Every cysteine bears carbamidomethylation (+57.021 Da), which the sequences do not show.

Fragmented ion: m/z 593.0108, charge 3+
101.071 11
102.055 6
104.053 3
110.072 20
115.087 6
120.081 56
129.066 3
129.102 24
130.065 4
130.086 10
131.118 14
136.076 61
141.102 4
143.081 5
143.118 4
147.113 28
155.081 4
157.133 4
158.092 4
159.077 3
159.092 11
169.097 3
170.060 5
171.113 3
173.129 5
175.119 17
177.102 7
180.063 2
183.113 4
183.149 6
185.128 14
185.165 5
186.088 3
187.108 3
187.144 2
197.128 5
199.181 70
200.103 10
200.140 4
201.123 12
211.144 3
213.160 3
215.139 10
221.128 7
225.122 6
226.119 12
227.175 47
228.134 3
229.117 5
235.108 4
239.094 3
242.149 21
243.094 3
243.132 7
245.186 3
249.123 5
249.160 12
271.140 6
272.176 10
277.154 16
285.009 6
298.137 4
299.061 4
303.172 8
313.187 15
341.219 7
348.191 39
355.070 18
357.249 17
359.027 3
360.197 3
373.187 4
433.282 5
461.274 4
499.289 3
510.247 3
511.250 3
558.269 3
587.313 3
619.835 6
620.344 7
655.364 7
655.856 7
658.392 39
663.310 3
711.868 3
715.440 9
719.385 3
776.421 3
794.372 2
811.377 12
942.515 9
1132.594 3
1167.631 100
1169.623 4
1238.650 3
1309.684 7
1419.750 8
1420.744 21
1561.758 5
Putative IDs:
1. LLLQAAPQFHPGFPLK, very strong
PTMs: none; Precursor mass error: +1.1 ppm; Explained intensity: 53%; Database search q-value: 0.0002; Order taken from the database: Q4-A5, P7-Q8, F9-H10, P11-F13, P14-L15
Fragment assignments: 1167.63 [y10]; 199.18 [a2]; 120.08 [immonium F]; 227.18 [b2]; 658.39 [y6]; 147.11 [y1]; 129.10 [y1-H2O]; 242.15 [int LQ]; 1420.74 [y13-NH3]; 110.07 [immonium H]; 357.25 [y3]; 313.19 [int LQA]; 226.12 [int PQ]; 101.07 [immonium Q]; 130.09 [y1-NH3]; 200.10 [int QA]; 942.52 [y8]; 115.09 [int AA-CO]; 619.84 [y11++]; 183.15 [int PL-CO]; 271.14 [int QAA]; 143.08 [int AA]; 141.10 [int AP-CO]; 155.08 [int PG]; 373.19 [int PQF]; 169.10 [int AP]; 510.25 [int PQFH]; 211.14 [int PL]; 719.39 [y13++]

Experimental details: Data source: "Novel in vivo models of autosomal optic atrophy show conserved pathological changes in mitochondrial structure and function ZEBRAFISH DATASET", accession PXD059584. The sample is from Danio rerio. Recorded for this sample: material: larval heads. Cleaved with trypsin. Analysis was carried out on Q Exactive. The peak lists were processed by MaxQuant, which moves fragments of known charge to their 1+ m/z.